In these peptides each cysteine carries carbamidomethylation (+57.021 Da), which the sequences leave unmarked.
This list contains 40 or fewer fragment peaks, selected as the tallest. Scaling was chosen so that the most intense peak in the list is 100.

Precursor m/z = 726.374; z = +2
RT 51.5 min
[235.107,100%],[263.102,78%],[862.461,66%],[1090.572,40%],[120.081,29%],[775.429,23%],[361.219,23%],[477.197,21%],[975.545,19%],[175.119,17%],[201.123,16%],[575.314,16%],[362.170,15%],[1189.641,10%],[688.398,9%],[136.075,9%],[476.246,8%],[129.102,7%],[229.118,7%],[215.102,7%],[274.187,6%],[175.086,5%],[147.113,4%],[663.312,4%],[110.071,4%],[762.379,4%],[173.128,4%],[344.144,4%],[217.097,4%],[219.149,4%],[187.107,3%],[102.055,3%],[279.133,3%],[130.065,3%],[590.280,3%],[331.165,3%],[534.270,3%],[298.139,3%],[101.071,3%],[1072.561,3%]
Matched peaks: 120.081: imm. F | 173.128: internal-IS-CO | 175.119: y1 | 187.107: internal-SV | 201.123: internal-IS | 215.102: internal-VD | 229.118: internal-DI | 235.107: a2 | 263.102: b2 | 274.187: y2 | 361.219: y3 | 362.170: b3 | 476.246: y4 | 477.197: b4 | 575.314: y5 | 590.280: b5 | 688.398: y6 | 775.429: y7 | 862.461: y8 | 975.545: y9 | 1072.561: y10-H2O | 1090.572: y10 | 1189.641: y11
Peptide: DFVDISSIVDSVR, confident
Formula: C63H102N16O23; Calculated monoisotopic mass: 1450.7304 Da; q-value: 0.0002; Organism: Coprothermobacter proteolyticus; Observed mass: 1450.733 Da; Stretches of unproven order: D1-F2

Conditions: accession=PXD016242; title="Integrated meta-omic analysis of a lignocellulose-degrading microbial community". Sample conditions: organism: SEM1b microbial consortium (Ruminiclostridium thermocellum, Coprothermobacter proteolyticus, Methanothermobacter thermautotrophicus and others); material: cells from culture; medium: spruce cellulose medium; time: 18 h. Proteolysis: trypsin. MS/MS on Q Exactive, fragmentation by HCD.